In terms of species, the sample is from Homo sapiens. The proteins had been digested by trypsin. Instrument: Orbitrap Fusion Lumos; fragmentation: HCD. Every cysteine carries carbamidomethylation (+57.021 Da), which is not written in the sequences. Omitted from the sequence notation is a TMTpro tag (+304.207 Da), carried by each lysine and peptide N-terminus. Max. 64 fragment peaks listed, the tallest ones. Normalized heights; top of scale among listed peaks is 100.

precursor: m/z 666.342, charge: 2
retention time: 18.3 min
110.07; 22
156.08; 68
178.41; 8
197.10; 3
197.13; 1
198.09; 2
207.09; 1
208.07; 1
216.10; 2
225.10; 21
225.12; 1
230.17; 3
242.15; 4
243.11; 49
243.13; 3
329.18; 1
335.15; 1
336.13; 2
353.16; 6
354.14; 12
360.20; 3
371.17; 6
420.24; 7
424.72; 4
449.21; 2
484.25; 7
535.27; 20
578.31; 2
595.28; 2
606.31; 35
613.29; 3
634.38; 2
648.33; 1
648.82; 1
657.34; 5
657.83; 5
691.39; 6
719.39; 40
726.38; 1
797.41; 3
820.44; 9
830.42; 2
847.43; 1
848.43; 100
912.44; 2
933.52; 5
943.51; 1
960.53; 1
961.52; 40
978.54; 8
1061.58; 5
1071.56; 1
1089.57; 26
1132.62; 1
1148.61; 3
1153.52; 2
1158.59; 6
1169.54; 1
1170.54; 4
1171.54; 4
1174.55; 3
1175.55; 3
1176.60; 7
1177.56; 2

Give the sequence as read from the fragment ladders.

Precursor (2+) at m/z 666.342: neutral mass 1330.669 Da.

Start at 19.018 (water plus a proton) and follow the y series from the C-terminus:
y1 156.08: +137.06 = H
y2 243.11: +87.03 = S
y3 371.17: +128.06 = Q
y4 484.25: +113.08 = L/I
y5 613.29: +129.04 = E
y6 726.38: +113.09 = L/I
y7 797.41: +71.03 = A
y8 912.44: +115.03 = D
Taking the last y ion from MH+ leaves 419.24 = D with the terminal +304.21

b ladder, starting at 1.007 for a proton, read from the N-terminus:
b1 420.24: +419.23 = D with the terminal +304.21
b2 535.27: +115.03 = D
b3 606.31: +71.04 = A
b4 719.39: +113.08 = L/I
b5 848.43: +129.04 = E
b6 961.52: +113.09 = L/I
b7 1089.57: +128.05 = Q
b8 1176.60: +87.03 = S
Delta (MH+ - H2O - last b): 137.07 = H

matched_peptide = DDALELQSH; calculated_mass = 1330.669 Da. Caveat: nothing in these steps tells L from I.

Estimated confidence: 99%
Explained peaks:
156.08: y1
243.11: y2
371.17: y3
484.25: y4
613.29: y5
726.38: y6
797.41: y7
912.44: y8
420.24: b1
535.27: b2
606.31: b3
719.39: b4
848.43: b5
961.52: b6
1089.57: b7
1176.60: b8
225.10: y2-H2O
353.16: y3-H2O
354.14: y3-NH3
595.28: y5-H2O
830.42: b5-H2O
943.51: b6-H2O
1071.56: b7-H2O
1158.59: b8-H2O
578.31: a3
691.39: a4
820.44: a5
933.52: a6
1061.58: a7
1148.61: a8
657.34: precursor-H2O++
657.83: precursor-NH3++
198.09: int(QS-H2O)
216.10: int(QS)
225.12: int(LE-H2O)
242.15: int(LQ)
243.13: int(LE)
329.18: int(LQS)
110.07: imm H